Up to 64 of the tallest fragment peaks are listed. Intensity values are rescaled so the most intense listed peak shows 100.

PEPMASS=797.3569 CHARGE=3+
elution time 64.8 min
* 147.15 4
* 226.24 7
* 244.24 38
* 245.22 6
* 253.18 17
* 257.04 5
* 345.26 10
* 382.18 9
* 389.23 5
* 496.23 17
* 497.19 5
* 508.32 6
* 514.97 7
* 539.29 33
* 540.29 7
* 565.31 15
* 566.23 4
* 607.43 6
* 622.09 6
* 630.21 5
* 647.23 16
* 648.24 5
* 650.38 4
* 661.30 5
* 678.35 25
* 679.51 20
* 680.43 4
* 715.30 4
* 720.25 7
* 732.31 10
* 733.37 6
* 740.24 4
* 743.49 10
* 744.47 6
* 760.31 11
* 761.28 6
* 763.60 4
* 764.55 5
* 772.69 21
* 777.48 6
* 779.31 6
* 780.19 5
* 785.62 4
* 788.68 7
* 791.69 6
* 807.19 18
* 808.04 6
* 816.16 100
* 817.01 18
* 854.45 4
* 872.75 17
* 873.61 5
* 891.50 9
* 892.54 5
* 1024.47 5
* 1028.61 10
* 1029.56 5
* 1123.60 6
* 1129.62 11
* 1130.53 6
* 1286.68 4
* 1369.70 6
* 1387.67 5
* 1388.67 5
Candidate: DHENC(triox)ISGEDITHNGIVYTPK (0.90)
Calculated mass: 2389.0492 Da
Intensity explained: 60%
Bond coverage: 16 of 20
Neutral mass: 2389.049 Da
Residues whose order the peaks leave open: D1-H2, G8-D10, G15-I16
Marked peaks: 147.15 y1; 226.24 y2-H2O; 244.24 y2; 253.18 b2; 345.26 y3; 382.18 b3; 389.23 y7++; 496.23 b4; 497.19 b4 isotope; 508.32 y4; 565.31 y10++; 607.43 y5; 622.09 y11++; 630.21 b5-NH3; 647.23 b5; 648.24 b5 isotope; 732.31 a6; 760.31 b6; 761.28 b6 isotope; 772.69 y14++; 777.48 y7; 807.19 y15-H2O++ or b14++; 816.16 y15++; 872.75 y16++; 891.50 y8; 1028.61 y9; 1029.56 y9 isotope; 1129.62 y10; 1130.53 y10 isotope

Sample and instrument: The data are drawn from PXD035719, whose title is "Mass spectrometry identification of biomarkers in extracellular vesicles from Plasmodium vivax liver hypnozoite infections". Conditions of this sample: material: plasma extracellular vesicles. The digestion used trypsin. Note that the data were acquired on Orbitrap Fusion Lumos with HCD fragmentation. Expect fragment mass errors of up to 0.5 m/z.